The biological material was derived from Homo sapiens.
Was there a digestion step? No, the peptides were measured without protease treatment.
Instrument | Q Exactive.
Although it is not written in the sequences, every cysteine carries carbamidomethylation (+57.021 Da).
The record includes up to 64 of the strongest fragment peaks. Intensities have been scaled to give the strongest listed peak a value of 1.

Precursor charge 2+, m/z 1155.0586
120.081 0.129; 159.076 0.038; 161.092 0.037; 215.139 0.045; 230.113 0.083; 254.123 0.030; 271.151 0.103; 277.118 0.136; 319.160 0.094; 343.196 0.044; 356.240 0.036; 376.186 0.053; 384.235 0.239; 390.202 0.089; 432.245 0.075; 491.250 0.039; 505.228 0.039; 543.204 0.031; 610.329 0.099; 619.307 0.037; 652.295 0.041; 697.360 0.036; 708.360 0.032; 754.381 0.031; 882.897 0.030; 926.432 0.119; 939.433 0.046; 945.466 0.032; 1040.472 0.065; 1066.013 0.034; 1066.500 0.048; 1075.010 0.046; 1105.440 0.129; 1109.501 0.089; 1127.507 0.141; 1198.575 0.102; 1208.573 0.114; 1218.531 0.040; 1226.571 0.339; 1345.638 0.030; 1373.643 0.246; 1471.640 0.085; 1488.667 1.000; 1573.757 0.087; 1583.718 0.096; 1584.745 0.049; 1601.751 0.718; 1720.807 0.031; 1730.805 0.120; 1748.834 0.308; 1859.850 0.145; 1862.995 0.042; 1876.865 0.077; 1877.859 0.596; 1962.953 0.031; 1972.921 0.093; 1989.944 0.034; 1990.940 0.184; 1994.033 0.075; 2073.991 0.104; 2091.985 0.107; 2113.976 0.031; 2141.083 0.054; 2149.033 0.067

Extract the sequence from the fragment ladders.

Converting the precursor at m/z 1155.0586 (2+) to neutral mass gives 2308.103 Da.

y series | from C-terminus | start H2O + H+ (19.018):
y2 161.092: +142.074 = perhaps A + A
y4 319.160: +158.068 = maybe A + S, or G + T; order not shown
y5 432.245: +113.085 = L/I
y7 708.360: +276.115 = maybe E + F; order not shown
From the end of the y ladder to the whole peptide (MH+): 1600.75 = an open gap

b ions read from the N-terminal end; the starting point is a proton (1.007):
b2 271.151: +270.144 = maybe N + R; order not shown
b3 384.235: +113.084 = L/I
b5 610.329: +226.094 = maybe E + P; order not shown
b6 697.360: +87.031 = S
b7 754.381: +57.021 = G
b9 926.432: +172.051 = maybe D + G; order not shown
b10 1040.472: +114.040 = N
b11 1127.507: +87.035 = S
b12 1226.571: +99.064 = V
b13 1373.643: +147.072 = F
b14 1488.667: +115.024 = D
b15 1601.751: +113.084 = L/I
b16 1748.834: +147.083 = F
b17 1877.859: +129.025 = E
b18 1990.940: +113.081 = L/I
b19 2091.985: +101.045 = T
Taking water and the last b ion from MH+ leaves 199.11 = maybe A + K, or A + Q; order not shown

The complement of y 161.092 lies 57.04 from b 2091.985: G

So far the sequence reads {270.144}L{226.094}SG{172.051}NSVFDLFELTG{142.074}, with masses in place of the unread parts. Leu and Ile weigh the same, so both are written L.

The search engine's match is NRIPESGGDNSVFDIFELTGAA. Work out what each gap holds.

270.144 Da is NR, whose residues add up to 270.144.
226.094 Da is PE, whose residues add up to 226.095.
172.051 Da is GD, whose residues add up to 172.048.
142.074 Da is AA, whose residues add up to 142.074.
Calculated mass 2308.097 Da; observed 2308.103 Da.

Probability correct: 0.99
Fragment ions:
  120.081 imm(F)
  159.076 int TG
  161.092 y2
  215.139 int LT
  230.113 int TGA
  254.123 b2-17
  271.151 b2
  277.118 int FE
  319.160 y4
  343.196 int LTGA
  356.240 a3
  376.186 int FDI
  384.235 b3
  390.202 int IFE
  432.245 y5
  491.250 int FELT
  505.228 int DIFE
  543.204 int PESGGD
  610.329 b5
  697.360 b6
  708.360 y7
  754.381 b7
  926.432 b9
  939.433 b17^2+
  1040.472 b10
  1066.013 b20-18^2+
  1066.500 b20-17^2+
  1075.010 b20^2+
  1109.501 b11-18
  1127.507 b11
  1198.575 a12
  1208.573 b12-18
  1226.571 b12
  1345.638 a13
  1373.643 b13
  1471.640 b14-17
  1488.667 b14
  1573.757 a15
  1601.751 b15
  1730.805 b16-18
  1748.834 b16
  1859.850 b17-18
  1877.859 b17
  1962.953 a18
  1972.921 b18-18
  1990.940 b18
  2073.991 b19-18
  2091.985 b19
  2149.033 b20